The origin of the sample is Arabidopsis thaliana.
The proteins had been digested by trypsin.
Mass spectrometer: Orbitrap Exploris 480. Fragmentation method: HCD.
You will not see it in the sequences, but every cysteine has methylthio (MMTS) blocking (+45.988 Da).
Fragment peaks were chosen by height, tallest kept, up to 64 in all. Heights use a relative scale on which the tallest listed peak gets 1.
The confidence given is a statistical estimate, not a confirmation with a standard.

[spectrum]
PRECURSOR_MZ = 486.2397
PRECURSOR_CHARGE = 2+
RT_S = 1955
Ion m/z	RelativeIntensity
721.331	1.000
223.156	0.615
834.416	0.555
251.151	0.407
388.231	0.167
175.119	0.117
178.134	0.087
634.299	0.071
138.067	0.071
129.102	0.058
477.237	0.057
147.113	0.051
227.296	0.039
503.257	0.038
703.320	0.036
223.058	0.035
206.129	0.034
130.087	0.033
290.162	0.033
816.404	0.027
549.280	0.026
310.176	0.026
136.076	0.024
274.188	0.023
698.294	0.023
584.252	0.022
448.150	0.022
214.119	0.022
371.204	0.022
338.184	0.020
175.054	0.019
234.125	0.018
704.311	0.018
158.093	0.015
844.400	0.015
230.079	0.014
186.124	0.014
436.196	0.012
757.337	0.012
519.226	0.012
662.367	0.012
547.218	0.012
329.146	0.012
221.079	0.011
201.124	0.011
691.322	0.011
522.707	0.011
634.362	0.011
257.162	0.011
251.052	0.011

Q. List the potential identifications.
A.
  HLSMDNVR: 99%

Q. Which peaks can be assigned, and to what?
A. 158.09 y1-NH3; 175.12 y1; 186.12 internal-NV-CO; 201.12 internal-LS; 214.12 internal-NV; 223.16 a2; 230.08 internal-DN; 251.15 b2; 257.16 y2-NH3; 274.19 y2; 329.15 internal-DNV; 338.18 b3; 371.20 y3-NH3; 388.23 y3; 448.15 internal-SMDN; 477.24 p-H2O^2; 503.26 y4; 584.25 b5; 634.30 y5; 698.29 b6; 703.32 y6-H2O; 704.31 y6-NH3; 721.33 y6; 816.40 y7-H2O; 834.42 y7